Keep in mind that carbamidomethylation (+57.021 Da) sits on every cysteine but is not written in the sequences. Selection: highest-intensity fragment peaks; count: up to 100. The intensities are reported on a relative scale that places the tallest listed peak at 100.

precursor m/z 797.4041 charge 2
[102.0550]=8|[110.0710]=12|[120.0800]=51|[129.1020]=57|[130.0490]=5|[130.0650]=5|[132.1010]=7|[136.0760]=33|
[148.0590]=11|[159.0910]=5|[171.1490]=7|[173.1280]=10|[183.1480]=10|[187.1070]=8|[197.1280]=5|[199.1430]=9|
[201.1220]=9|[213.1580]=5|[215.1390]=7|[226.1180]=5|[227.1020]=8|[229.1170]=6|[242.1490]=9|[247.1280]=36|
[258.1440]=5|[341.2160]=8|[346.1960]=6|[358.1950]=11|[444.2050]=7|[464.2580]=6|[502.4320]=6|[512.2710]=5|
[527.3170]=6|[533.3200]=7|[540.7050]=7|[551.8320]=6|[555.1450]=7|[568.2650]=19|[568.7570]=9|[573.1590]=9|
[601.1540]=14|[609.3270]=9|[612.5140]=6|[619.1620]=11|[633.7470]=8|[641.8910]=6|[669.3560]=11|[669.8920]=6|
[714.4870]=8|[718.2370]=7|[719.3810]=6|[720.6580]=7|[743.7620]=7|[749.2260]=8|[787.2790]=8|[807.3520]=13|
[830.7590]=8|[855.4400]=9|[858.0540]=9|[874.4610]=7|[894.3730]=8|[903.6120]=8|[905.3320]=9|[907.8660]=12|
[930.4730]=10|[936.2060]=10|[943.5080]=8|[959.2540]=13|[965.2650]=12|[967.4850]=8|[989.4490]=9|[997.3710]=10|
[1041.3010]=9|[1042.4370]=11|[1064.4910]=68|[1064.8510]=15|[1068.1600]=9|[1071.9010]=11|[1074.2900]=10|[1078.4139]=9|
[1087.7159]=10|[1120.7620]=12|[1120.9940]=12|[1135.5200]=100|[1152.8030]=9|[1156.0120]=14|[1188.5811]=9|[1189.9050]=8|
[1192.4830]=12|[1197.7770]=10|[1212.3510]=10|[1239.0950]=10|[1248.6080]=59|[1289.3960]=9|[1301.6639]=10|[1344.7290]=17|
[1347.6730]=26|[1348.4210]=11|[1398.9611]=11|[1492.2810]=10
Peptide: DAKEYAESIGAIVVE
Match confidence: 0.99
Mods: none; Calculated monoisotopic mass: 1592.7934 Da; Bonds covered: 8 of 14; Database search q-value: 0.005; Observed mass: 1592.794 Da; Order not shown by the fragments: D1-E4, Y5-E7, I9-G10
Assignments: y1 148.06, y2 247.13, y3 346.20, b4 444.21, b7 807.35, b8 894.37, b10 1064.49, b11 1135.52, b11^2 568.27, b12 1248.61, b13 1347.67, y1-H2O 130.05, y2-H2O 229.12, b9-H2O 989.45, internal IGA 242.15, internal SIG 258.14, internal GAIV 341.22, E immonium 102.06, Y immonium 136.08

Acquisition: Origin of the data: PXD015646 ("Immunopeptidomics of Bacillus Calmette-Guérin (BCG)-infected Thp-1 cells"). Conditions of this sample: organism: Homo sapiens infected with Mycobacterium bovis BCG; strain: THP-1; material: macrophage-like cells (PMA-differentiated); treatment: infection with BCG-GFP; extract: HLA class I-bound peptides (W6/32 immunoprecipitation); fraction: pooled odd HPLC fractions. Note that the peptides were measured with no protease digestion. Instrument used: Orbitrap Fusion Lumos.